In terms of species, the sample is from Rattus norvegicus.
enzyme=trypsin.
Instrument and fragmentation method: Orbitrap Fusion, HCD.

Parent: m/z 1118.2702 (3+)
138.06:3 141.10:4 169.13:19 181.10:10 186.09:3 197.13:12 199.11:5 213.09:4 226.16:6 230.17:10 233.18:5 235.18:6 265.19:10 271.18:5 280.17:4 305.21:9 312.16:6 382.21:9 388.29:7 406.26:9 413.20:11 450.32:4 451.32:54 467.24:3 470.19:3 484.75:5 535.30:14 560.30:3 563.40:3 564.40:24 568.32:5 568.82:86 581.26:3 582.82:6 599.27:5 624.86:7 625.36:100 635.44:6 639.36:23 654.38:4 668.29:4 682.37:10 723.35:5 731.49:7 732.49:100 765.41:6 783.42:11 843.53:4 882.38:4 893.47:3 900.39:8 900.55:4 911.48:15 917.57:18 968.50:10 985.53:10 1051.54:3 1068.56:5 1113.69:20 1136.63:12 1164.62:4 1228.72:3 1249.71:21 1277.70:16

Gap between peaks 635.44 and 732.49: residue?
The observed gap, 97.05, agrees with the residue mass of proline (P), 97.05.

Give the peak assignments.
451.32 y1 +K(+304.21)
564.40 y2 +L
635.44 y3 +A
732.49 y4 +P
917.57 y6 +GQ
1113.69 y8 +PV
1228.72 y9 +D
406.26 b1 +(+304.21)-T
535.30 b2 +E
682.37 b3 +F
783.42 b4 +T
911.48 b5 +Q
968.50 b6 +G
843.53 y5-NH3
900.55 y6-NH3
765.41 b4-H2O
893.47 b5-H2O
1051.54 b7-CH4SO
1164.62 b8-CH4SO
1277.70 b9-CH4SO
654.38 a3
312.16 VDP internal
382.21 PVGQ internal
305.21 tag ion

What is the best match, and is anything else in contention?
(+304.21)-TEFTQGM(+15.99)ILPTVNGESVDPVGQPALK(+304.21) (near certain)